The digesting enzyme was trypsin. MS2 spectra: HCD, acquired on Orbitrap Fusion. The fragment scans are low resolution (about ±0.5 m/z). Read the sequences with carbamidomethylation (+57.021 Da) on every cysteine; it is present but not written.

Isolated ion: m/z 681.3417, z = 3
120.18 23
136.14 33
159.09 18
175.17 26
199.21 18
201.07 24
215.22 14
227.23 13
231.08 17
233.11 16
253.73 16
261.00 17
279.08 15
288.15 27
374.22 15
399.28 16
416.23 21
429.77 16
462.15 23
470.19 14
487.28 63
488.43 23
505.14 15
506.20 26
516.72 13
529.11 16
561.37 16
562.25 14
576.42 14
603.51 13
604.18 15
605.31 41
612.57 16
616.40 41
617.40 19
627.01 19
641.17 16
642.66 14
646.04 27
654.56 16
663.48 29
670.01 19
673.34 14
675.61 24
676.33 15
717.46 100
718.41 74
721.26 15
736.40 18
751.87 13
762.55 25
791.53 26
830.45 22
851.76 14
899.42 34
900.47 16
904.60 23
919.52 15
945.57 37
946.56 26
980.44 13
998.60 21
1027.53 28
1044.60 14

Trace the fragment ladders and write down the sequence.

The precursor has m/z 681.3417 and charge 3+, which gives a neutral mass of 2041.003 Da.

y ladder, read from the C-terminal end, beginning with water plus a proton (19.018):
y1 175.17: +156.15 = R
y2 288.15: +112.98 = L/I
y3 416.23: +128.08 = K/Q
y4 487.28: +71.05 = A
y5 616.40: +129.12 = E
y6 717.46: +101.06 = T
y7 830.45: +112.99 = L/I
y8 945.57: +115.12 = D
y9 1044.60: +99.03 = V
From the last y ion to the whole peptide (MH+): 997.41 = a gap (residues unknown)

Stepping through the b ions from the N-terminus, beginning from a proton (1.007):
b2 279.08: +278.07 = possibly D + Y, or F + M, or M + M(+15.99) (order not shown)
b(n) 736.40: +457.32 = a gap (residues unknown)
b(n) 899.42: +163.02 = Y
b(n) 998.60: +99.18 = V

These singly charged ions give only part of the sequence: <278.07><457.32>YVVDLTEA(K/Q)LR. Mass does not tell L from I, so L stands for either.

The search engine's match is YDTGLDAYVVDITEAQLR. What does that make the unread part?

Gap 278.07 -> YD (278.090)
Gap 457.32 -> TGLDA (457.217)
Its calculated mass is 2041.000 Da, and the precursor gives 2041.003.

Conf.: 99%
Ions assigned:
ion	m/z
y6	717.46
y4	487.28
y5	616.40
y8	945.57
b8	899.42
imm Y	136.14
b12^2	663.48
y2	288.15
y1	175.17
y8 M+1	946.56
p-18^3	675.61
y4 M+1	488.43
y7	830.45
y3	416.23
b9	998.60
y5 M+1	617.40
b7	736.40
b8 M+1	900.47
y3-17	399.28
b2	279.08
y9	1044.60
b9-18	980.44